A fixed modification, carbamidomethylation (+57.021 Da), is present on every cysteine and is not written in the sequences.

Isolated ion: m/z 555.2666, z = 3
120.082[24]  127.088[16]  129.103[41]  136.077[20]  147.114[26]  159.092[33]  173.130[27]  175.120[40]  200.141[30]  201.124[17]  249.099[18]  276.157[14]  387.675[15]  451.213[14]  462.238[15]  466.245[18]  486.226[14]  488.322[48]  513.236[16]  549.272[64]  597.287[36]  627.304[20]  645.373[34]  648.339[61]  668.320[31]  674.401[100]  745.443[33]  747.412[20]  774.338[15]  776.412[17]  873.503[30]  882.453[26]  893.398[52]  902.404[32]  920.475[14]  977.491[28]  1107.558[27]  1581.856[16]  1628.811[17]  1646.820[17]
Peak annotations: {"129.103": "y1-H2O", "147.114": "y1", "159.092": "Imm-W", "276.157": "y2", "462.238": "y3", "549.272": "y4", "648.339": "y5", "747.412": "y6", "977.491": "y8"}
Matches:
* QEEKDGETVVSWEK - 99%
Calculated monoisotopic mass: 1662.7737 Da
Share of listed intensity explained: 27%
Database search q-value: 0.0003
Neutral mass: 1662.778 Da
Order taken from the database: Q1-G6, E7-T8

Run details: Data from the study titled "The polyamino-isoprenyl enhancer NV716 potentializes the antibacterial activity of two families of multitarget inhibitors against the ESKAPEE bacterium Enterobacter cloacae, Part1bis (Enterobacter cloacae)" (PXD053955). Sample: Enterobacter cloacae. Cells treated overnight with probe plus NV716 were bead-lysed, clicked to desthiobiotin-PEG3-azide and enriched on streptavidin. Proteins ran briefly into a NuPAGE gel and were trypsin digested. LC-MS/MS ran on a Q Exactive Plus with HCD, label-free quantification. Proteolysis was carried out with trypsin. The experiment used Q Exactive Plus as its mass spectrometer. Charge deconvolution was applied to those fragments whose charge was readable.